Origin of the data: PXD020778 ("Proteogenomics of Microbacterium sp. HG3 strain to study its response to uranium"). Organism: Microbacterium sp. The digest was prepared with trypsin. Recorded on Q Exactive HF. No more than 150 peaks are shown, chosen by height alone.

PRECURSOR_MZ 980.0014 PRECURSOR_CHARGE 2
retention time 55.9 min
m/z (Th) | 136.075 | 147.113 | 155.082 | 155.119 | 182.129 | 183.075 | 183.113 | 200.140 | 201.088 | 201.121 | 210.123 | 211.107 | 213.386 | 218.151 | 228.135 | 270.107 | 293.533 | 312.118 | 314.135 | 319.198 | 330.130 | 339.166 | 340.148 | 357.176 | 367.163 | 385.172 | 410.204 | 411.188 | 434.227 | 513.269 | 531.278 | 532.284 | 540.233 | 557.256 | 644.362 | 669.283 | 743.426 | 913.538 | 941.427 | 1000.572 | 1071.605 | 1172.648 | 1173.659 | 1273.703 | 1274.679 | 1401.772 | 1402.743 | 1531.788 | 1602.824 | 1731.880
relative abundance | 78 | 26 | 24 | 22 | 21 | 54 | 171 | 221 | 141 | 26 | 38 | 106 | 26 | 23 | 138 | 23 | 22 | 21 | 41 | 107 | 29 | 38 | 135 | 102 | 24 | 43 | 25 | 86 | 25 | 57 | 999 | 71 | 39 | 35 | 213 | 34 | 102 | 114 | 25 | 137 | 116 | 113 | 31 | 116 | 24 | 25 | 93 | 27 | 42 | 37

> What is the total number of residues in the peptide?
19 residues in total.

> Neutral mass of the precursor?
Mass (neutral) 1957.988 Da, computed as (m/z − 1.00728) × 2.

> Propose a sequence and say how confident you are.
QVEAEQ(+0.98)TTASGLVIPDTAK
Assignment confidence: 0.99

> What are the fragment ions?
147.113 y1; 218.151 y2; 319.198 y3; 434.227 y4; 531.278 y5; 644.362 y6; 743.426 y7; 913.538 y9; 1000.572 y10; 1071.605 y11; 1172.648 y12; 1273.703 y13; 1402.743 y14; 1531.788 y15; 1602.824 y16; 1731.880 y17; 228.135 b2; 357.176 b3; 557.256 b5; 201.121 y2-NH3; 513.269 y5-H2O; 210.123 b2-H2O; 211.107 b2-NH3; 339.166 b3-H2O; 340.148 b3-NH3; 410.204 b4-H2O; 411.188 b4-NH3; 540.233 b5-NH3; 941.427 b9-H2O; 200.140 a2; 183.075 internal EA-H2O; 201.088 internal EA; 312.118 internal EAE-H2O; 314.135 internal PDT; 330.130 internal EAE; 385.172 internal PDTA; 532.284 y5 iso1; 1173.659 y12 iso1

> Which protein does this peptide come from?
Co-chaperonin GroES (groE, A0A4Y3QG41, Microbacterium testaceum), residues 16 to 34; number of other genes with the same peptide: 2.

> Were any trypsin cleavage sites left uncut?
None present.

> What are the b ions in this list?
b2, b3 and b5.